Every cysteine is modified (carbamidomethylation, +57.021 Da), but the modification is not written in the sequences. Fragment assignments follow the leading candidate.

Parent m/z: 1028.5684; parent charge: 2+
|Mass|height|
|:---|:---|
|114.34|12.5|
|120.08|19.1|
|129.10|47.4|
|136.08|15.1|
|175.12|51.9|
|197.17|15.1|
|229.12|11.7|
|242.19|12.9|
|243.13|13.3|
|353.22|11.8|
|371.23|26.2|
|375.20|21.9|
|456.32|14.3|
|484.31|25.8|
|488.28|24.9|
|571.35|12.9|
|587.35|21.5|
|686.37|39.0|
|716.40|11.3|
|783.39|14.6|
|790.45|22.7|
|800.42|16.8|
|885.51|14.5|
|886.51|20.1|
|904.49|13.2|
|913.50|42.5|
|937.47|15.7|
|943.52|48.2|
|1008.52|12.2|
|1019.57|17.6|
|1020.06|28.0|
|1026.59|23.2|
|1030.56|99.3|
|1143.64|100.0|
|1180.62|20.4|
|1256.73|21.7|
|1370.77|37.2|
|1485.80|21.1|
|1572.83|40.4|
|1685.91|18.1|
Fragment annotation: y1 +R at 175.12; y3 +AE at 375.20; y4 +L at 488.28; y5 +V at 587.35; y6 +E at 716.40; y8 +GL at 886.51; y9 +G at 943.52; y10 +S at 1030.56; y11 +I at 1143.64; y12 +I at 1256.73; y13 +N at 1370.77; y14 +D at 1485.80; y15 +S at 1572.83; y16 +L at 1685.91; b2 +KL at 242.19; b3 +E at 371.23; b4 +L at 484.31; b5 +S at 571.35; b6 +D at 686.37; b7 +N at 800.42; b8 +I at 913.50; b9 +I at 1026.59; b3-H2O at 353.22; b7-NH3 at 783.39; a4 at 456.32; a8 at 885.51; prec-H2O 2+ at 1019.57; prec-NH3 2+ at 1020.06; internal EV at 229.12; internal LE at 243.13
Peptide: KLELSDNIISGGLEVLAER
Assignment confidence: confident
Could also be: nothing close
Mods: none
Elemental formula: C89H154N24O31
Calculated mass: 2055.1212 Da
Backbone bonds with an ion: 15 of 18
Precursor neutral mass: 2055.122 Da

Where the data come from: Conditions of this sample: organism: Gallus gallus; fraction: high-pH fraction 7. Protease used: trypsin. Acquired on Q Exactive with HCD.